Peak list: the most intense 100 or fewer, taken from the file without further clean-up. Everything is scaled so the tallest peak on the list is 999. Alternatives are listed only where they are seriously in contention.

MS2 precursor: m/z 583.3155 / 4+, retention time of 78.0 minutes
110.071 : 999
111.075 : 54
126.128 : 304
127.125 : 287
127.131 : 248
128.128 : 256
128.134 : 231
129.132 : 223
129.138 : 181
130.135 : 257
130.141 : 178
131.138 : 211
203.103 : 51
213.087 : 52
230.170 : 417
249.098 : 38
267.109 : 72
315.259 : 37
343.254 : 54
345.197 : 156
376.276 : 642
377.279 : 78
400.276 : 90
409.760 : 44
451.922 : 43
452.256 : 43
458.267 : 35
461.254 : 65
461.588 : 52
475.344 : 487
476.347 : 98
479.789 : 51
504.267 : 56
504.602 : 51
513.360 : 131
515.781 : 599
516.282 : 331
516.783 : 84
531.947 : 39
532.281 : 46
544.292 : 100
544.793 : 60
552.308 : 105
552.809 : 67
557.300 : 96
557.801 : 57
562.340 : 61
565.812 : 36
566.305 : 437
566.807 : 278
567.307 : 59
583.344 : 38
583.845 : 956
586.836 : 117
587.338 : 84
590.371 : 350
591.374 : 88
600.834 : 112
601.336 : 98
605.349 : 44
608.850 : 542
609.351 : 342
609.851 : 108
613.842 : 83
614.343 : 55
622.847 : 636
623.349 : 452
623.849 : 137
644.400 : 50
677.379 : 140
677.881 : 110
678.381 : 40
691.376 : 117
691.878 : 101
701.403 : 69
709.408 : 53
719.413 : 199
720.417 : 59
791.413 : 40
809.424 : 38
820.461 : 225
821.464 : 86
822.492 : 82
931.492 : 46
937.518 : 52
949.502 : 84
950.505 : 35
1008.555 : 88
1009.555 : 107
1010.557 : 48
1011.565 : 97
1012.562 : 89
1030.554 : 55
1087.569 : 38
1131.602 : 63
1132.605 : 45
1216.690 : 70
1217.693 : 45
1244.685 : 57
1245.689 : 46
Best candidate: (+229.16)-LGLMRDDTLHETEDVK(+229.16), probability 99%
PTMs: a TMT 6/10/11-plex tag on the N-terminus and a TMT 6/10/11-plex tag on K16
Theoretical neutral mass: 2329.2353 Da
Precursor mass error: -1.0 ppm
Matched intensity: 71%
Bonds covered: 14 of 15
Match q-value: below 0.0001
Observed mass: 2329.233 Da
What each peak is:
mz,ion
110.071,imm H
111.075,imm H 13C
126.128,reporter ion
127.125,reporter ion
127.131,reporter ion
128.128,reporter ion
128.134,reporter ion
129.132,reporter ion
129.138,reporter ion
130.135,reporter ion
130.141,reporter ion
131.138,reporter ion
230.170,tag ion
249.098,int HE-H2O
267.109,int HE
315.259,a1
343.254,b1
376.276,y1
377.279,y1 13C
400.276,b2
458.267,b6++
461.254,b10+++
461.588,b10+++ 13C
475.344,y2
476.347,y2 13C
504.267,b11+++
504.602,b11+++ 13C
513.360,b3
515.781,b7++
516.282,b7++ 13C
516.783,b7++ 13C2
557.300,b8-H2O++
557.801,b8-H2O++ 13C
566.305,b8++
566.807,b8++ 13C
567.307,b8++ 13C2
590.371,y3
591.374,y3 13C
613.842,b9-H2O++
614.343,b9-H2O++ 13C
622.847,b9++
623.349,b9++ 13C
623.849,b9++ 13C2
644.400,b4
691.376,b10++
691.878,b10++ 13C
701.403,y4-H2O
719.413,y4
720.417,y4 13C
820.461,y5
821.464,y5 13C
931.492,y6-H2O
949.502,y6
950.505,y6 13C
1030.554,b7
1131.602,b8
1132.605,b8 13C
1216.690,a9
1217.693,a9 13C
1244.685,b9
1245.689,b9 13C

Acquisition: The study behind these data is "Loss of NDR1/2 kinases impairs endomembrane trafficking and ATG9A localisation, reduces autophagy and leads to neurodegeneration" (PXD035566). Taxonomy: Mus musculus. The sample: strain: C57BL/6J background; material: hippocampus; time: postnatal day 20; extract: total proteome (phospho-enrichment flow-through), high-pH reversed-phase fraction; tmt mix: 5 control and 5 Ndr1/2 double knockout hippocampi; fraction: high-pH fraction 4. Digestion: trypsin. The measurements used Orbitrap Eclipse as the mass spectrometer and HCD for fragmentation.